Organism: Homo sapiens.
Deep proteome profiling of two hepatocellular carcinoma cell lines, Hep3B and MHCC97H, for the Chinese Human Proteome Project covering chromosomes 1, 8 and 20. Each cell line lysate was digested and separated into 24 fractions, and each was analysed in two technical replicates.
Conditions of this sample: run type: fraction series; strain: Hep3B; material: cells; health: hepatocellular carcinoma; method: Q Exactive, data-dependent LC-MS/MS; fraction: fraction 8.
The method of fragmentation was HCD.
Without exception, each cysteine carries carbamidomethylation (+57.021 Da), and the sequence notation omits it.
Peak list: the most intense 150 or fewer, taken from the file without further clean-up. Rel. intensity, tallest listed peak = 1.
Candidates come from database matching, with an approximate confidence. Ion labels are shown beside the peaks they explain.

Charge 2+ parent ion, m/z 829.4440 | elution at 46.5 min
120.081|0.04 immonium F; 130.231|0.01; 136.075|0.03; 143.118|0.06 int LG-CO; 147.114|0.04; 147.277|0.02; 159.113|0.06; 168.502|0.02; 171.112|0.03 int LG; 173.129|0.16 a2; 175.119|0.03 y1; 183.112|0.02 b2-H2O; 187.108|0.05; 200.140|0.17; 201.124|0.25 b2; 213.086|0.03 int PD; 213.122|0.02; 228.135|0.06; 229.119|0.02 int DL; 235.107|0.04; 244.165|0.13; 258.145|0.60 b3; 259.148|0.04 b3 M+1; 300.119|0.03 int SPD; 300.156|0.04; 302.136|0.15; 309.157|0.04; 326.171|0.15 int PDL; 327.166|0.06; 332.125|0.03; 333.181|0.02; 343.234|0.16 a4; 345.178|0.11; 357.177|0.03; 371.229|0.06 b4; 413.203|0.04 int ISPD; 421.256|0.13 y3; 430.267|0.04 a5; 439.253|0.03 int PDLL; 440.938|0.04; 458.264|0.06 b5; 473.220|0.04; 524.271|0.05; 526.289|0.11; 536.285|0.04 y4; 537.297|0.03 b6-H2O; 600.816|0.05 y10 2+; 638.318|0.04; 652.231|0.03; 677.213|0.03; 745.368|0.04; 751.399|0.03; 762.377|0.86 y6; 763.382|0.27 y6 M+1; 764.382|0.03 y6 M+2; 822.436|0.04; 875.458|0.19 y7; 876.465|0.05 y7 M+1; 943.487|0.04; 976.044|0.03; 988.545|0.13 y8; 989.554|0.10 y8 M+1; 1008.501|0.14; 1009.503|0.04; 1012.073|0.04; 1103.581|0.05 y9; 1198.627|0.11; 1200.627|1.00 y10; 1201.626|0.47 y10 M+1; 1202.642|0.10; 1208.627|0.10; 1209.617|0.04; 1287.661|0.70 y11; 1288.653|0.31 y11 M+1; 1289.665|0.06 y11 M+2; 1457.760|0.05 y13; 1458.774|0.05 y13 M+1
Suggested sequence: SLGISPDLLPEDFVR [0.99]
Elemental formula: C75H120N18O24 | Mass error: +0.7 ppm | From protein: SUMO-activating enzyme subunit 1 (SAE1, Q9UBE0) | Position in protein: 279-293 | Neutral mass: 1656.873 Da